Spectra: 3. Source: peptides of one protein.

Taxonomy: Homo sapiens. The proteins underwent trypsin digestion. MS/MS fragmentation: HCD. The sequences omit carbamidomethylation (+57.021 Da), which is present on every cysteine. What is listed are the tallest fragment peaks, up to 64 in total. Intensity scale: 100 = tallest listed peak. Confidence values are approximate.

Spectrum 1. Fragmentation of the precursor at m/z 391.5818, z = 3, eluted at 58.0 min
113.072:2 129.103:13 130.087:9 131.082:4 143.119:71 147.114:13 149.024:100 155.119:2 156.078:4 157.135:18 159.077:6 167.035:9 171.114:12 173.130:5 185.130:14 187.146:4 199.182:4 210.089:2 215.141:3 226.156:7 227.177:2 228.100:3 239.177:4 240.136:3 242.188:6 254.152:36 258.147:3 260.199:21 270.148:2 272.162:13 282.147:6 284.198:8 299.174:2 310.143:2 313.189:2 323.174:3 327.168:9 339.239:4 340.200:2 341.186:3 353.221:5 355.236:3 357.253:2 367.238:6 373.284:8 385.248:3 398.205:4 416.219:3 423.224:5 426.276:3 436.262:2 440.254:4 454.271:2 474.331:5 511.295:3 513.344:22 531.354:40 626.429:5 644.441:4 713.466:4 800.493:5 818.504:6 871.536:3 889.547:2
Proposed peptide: GIIASSIGTILK (99%)
Peak identities:
113.072 2 ?
129.103 13 y1-H2O
130.087 9 y1-NH3
131.082 4 AS-CO internal
143.119 71 a2
147.114 13 y1
149.024 100 ?
155.119 2 ?
156.078 4 ?
157.135 18 IA-CO internal
159.077 6 AS internal
167.035 9 ?
171.114 12 b2
173.130 5 ?
185.130 14 IA internal
187.146 4 y3^2+
199.182 4 II-CO internal
210.089 2 ?
215.141 3 TI internal
226.156 7 ?
227.177 2 II internal
228.100 3 ?
239.177 4 ?
240.136 3 SIG-H2O internal
242.188 6 y2-H2O
254.152 36 IAS-H2O internal
258.147 3 SIG internal
260.199 21 y2
270.148 2 ?
272.162 13 IAS internal
282.147 6 ?
284.198 8 b3
299.174 2 ?
310.143 2 ?
313.189 2 ?
323.174 3 ?
327.168 9 ?
339.239 4 ?
340.200 2 ?
341.186 3 ?
353.221 5 ?
355.236 3 b4
357.253 2 ?
367.238 6 ?
373.284 8 y3
385.248 3 IIAS internal
398.205 4 ?
416.219 3 ?
423.224 5 ?
426.276 3 ?
436.262 2 ?
440.254 4 ?
454.271 2 ?
474.331 5 y4
511.295 3 b6-H2O
513.344 22 y5-H2O
531.354 40 y5
626.429 5 y6-H2O
644.441 4 y6
713.466 4 y7-H2O
800.493 5 y8-H2O
818.504 6 y8
871.536 3 y9-H2O
889.547 2 y9

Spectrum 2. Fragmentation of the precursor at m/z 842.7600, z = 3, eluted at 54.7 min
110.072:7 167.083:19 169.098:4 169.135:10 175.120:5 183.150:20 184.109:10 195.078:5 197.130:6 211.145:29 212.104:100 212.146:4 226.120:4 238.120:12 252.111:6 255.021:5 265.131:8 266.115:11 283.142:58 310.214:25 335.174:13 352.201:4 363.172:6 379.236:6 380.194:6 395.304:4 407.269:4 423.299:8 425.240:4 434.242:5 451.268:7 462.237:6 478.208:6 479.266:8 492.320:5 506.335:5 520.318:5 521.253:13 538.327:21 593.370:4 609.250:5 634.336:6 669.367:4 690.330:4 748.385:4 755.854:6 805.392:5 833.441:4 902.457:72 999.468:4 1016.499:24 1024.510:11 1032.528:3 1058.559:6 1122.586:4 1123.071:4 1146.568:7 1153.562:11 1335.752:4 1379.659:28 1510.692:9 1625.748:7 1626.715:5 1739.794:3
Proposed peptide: PNAPVPLVIDMPEHNPGNLGGTMR (98%)
Peak identities:
110.072 7 imm H
167.083 19 ?
169.098 4 AP internal
169.135 10 PV-CO internal
175.120 5 y1
183.150 20 PL-CO internal
184.109 10 a2
195.078 5 b2-NH3
197.130 6 PV internal
211.145 29 PL internal
212.104 100 b2
212.146 4 ?
226.120 4 ?
238.120 12 ?
252.111 6 HN internal
255.021 5 ?
265.131 8 b3-H2O
266.115 11 b3-NH3
283.142 58 b3
310.214 25 VPL internal
335.174 13 ?
352.201 4 a4
363.172 6 b4-NH3
379.236 6 ?
380.194 6 b4
395.304 4 ?
407.269 4 PVPL internal
423.299 8 PLVI internal
425.240 4 ?
434.242 5 ?
451.268 7 a5
462.237 6 b5-NH3
478.208 6 PEHN internal
479.266 8 b5
492.320 5 ?
506.335 5 PVPLV internal
520.318 5 ?
521.253 13 y5
538.327 21 PLVID internal
593.370 4 ?
609.250 5 ?
634.336 6 y6
669.367 4 PLVIDM internal
690.330 4 y13^2+
748.385 4 y7
755.854 6 y14^2+
805.392 5 y8
833.441 4 ?
902.457 72 y9
999.468 4 y10-NH3
1016.499 24 y10
1024.510 11 y19^2+
1032.528 3 ?
1058.559 6 ?
1122.586 4 y21^2+
1123.071 4 ?
1146.568 7 ?
1153.562 11 y11
1335.752 4 ?
1379.659 28 y13
1510.692 9 y14
1625.748 7 y15
1626.715 5 ?
1739.794 3 ?

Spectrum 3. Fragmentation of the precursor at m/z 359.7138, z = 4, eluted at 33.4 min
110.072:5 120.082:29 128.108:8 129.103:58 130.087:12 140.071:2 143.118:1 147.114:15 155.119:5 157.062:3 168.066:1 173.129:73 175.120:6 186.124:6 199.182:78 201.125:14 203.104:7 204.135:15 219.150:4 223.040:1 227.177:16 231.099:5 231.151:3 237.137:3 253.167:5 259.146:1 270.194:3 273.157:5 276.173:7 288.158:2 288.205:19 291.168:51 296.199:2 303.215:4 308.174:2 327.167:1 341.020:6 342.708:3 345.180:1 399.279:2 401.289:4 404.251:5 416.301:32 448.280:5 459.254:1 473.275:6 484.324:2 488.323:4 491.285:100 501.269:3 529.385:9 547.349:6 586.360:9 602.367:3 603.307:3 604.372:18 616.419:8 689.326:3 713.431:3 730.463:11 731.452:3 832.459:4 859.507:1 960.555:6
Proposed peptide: TVFKTENSILRK (99%)
Peak identities:
110.072 5 ?
120.082 29 imm F
128.108 8 ?
129.103 58 y1-H2O
130.087 12 y1-NH3
140.071 2 ?
143.118 1 ?
147.114 15 y1
155.119 5 ?
157.062 3 ?
168.066 1 ?
173.129 73 a2
175.120 6 ?
186.124 6 ?
199.182 78 ?
201.125 14 b2
203.104 7 ?
204.135 15 ?
219.150 4 ?
223.040 1 ?
227.177 16 ?
231.099 5 ?
231.151 3 ?
237.137 3 ?
253.167 5 ?
259.146 1 ?
270.194 3 ?
273.157 5 ?
276.173 7 ?
288.158 2 ?
288.205 19 ?
291.168 51 ?
296.199 2 ?
303.215 4 y2
308.174 2 ?
327.167 1 ?
341.020 6 ?
342.708 3 ?
345.180 1 b6-NH3^2+
399.279 2 ?
401.289 4 ?
404.251 5 ?
416.301 32 y3
448.280 5 ?
459.254 1 ?
473.275 6 ?
484.324 2 ?
488.323 4 ?
491.285 100 ?
501.269 3 ?
529.385 9 y4
547.349 6 ?
586.360 9 ?
602.367 3 ?
603.307 3 ?
604.372 18 ?
616.419 8 y5
689.326 3 ?
713.431 3 y6-NH3
730.463 11 y6
731.452 3 ?
832.459 4 ?
859.507 1 y7
960.555 6 y8

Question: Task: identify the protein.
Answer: CTP synthase 2 (CTPS2, Q9NRF8).

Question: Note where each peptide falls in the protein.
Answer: GIIASSIGTILK (17-28), PNAPVPLVIDMPEHNPGNLGGTMR (426-449), TVFKTENSILRK (455-466).

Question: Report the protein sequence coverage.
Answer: The peptides include 48 of the 586 residues of the protein (8%).